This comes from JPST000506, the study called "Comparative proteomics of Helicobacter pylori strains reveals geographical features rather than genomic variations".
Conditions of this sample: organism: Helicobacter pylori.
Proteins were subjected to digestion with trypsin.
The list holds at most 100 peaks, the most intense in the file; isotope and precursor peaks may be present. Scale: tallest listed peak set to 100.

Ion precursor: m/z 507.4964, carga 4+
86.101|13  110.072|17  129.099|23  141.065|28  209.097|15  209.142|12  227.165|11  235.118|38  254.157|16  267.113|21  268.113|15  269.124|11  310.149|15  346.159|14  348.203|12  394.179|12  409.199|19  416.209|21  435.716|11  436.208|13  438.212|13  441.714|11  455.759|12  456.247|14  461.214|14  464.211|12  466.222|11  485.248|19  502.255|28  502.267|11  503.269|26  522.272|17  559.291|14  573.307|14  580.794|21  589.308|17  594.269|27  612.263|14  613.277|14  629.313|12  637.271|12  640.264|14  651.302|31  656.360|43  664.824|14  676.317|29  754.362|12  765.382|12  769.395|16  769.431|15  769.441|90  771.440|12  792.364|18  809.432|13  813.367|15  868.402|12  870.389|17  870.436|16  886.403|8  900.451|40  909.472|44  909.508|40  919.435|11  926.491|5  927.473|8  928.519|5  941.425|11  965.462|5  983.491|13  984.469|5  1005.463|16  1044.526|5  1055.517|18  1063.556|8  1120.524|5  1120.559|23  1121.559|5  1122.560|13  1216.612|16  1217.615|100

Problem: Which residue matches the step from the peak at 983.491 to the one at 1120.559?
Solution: Difference 137.068, in line with histidine (H) (residue mass 137.059).

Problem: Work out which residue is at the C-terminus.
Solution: Arginine, written R.

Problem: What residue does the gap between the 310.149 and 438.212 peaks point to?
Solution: The spacing comes out at 128.063. That corresponds to glutamine (Q), residue mass 128.059.

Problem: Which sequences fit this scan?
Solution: TAHQSSPTPHIH(+57.02)SSPTER (0.85); alternatively another sequence or form (0.15)

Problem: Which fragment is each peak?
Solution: 110.072: imm(H), 310.149: b3, 346.159: b7-H2O++, 348.203: PHI internal, 438.212: b4, 502.267: y4, 594.269: b6-H2O, 612.263: b6, 629.313: PHIH(+57.02)S internal, 651.302: y11-NH3++, 676.317: y6, 754.362: b14-H2O++, 792.364: b8-H2O, 870.389: y7, 919.435: y16-NH3++, 965.462: y8-H2O, 983.491: y8, 1120.559: y9, 1121.559: y9 M+1, 1217.615: y10

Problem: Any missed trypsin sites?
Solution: Missed sites: 0.

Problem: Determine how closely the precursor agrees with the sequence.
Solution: Computed m/z 507.4977, giving -2.5 ppm error.

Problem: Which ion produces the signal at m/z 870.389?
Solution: You are looking at y7 at m/z 870.389, which corresponds to the last 7 residues (HSSPTER), charge 1+.

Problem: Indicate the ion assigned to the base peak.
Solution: m/z 1217.615 is assigned as y10, that is, the last 10 residues (PHIHSSPTER), charge 1+.